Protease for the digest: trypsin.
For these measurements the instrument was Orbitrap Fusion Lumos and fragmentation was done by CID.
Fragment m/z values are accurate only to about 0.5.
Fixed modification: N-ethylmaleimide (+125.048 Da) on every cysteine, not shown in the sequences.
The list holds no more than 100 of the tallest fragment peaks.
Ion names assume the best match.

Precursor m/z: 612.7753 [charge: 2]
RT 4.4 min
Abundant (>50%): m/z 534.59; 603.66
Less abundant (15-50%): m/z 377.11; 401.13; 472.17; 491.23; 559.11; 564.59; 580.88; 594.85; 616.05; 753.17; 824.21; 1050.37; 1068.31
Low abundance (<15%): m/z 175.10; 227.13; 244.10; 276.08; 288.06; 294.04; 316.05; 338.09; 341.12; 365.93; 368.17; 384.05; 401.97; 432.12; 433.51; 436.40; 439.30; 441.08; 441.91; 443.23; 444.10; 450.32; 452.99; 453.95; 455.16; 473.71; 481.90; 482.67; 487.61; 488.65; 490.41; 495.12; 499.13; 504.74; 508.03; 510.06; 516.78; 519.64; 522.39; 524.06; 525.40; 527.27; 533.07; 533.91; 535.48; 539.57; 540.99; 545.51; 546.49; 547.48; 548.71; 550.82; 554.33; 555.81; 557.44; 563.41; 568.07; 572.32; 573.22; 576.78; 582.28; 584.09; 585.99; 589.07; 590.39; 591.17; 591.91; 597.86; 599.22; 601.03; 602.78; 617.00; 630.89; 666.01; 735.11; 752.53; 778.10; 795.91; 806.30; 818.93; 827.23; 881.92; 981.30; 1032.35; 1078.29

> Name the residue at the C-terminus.
Arginine [R].

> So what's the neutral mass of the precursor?
In daltons, 1223.536, from (m/z − 1.00728) × 2.

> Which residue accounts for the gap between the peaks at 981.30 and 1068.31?
Observed 87.01, residue mass 87.03, matched to serine (S).

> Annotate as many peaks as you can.
401.13 = y3 +PER; 559.11 = y5 +SA; 616.05 = y6 +G; 981.30 = y8 +CH; 491.23 = y8^2; 1068.31 = y9 +S; 534.59 = y9^2; 666.01 = b6; 824.21 = b8 +SA; 384.05 = y3-NH3; 806.30 = b8-H2O; 444.10 = a4; 377.11 = y7^2 or b7^2; 472.17 = y4 or b4; 753.17 = y7 or b7; 1050.37 = b10 or y9-H2O; 603.66 = prec-H2O^2; 401.97 = y3 isotope; 617.00 = y6 isotope

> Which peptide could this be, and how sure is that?
#1 GVSCHGSAPER [0.99]

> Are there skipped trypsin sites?
No missed cleavages.